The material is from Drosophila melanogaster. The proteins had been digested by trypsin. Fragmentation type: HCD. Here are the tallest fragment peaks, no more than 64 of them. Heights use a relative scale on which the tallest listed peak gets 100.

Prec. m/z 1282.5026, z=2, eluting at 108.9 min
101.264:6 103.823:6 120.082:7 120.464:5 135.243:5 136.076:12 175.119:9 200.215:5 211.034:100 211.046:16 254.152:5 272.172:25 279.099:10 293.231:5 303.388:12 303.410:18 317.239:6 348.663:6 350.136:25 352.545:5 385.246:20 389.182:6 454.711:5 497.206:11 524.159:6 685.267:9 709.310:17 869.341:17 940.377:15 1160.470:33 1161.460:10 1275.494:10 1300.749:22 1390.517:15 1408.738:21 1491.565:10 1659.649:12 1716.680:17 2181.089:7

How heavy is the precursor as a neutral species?
By the relation M = (m/z − 1.00728) × 2, M is 2562.991 Da.

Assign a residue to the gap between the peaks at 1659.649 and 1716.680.
The gap amounts to 57.031; the matching residue is glycine (G) at residue mass 57.021.

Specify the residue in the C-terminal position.
Arginine [R].

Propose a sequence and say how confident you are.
{"YDAFMGYGPATDDGYAC(cam)C(cam)YNPR": 0.99}

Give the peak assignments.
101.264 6 ?
103.823 6 ?
120.082 7 imm. F
120.464 5 ?
135.243 5 ?
136.076 12 imm. Y
175.119 9 y1
200.215 5 ?
211.034 100 ?
211.046 16 ?
254.152 5 ?
272.172 25 y2
279.099 10 b2
293.231 5 ?
303.388 12 ?
303.410 18 ?
317.239 6 ?
348.663 6 ?
350.136 25 b3
352.545 5 ?
385.246 20 ?
389.182 6 internal-YGPA
454.711 5 ?
497.206 11 b4
524.159 6 ?
685.267 9 b6
709.310 17 y5
869.341 17 y6
940.377 15 y7
1160.470 33 y9
1161.460 10 ?
1275.494 10 y10
1300.749 22 ?
1390.517 15 y11
1408.738 21 ?
1491.565 10 y12
1659.649 12 y14
1716.680 17 y15
2181.089 7 ?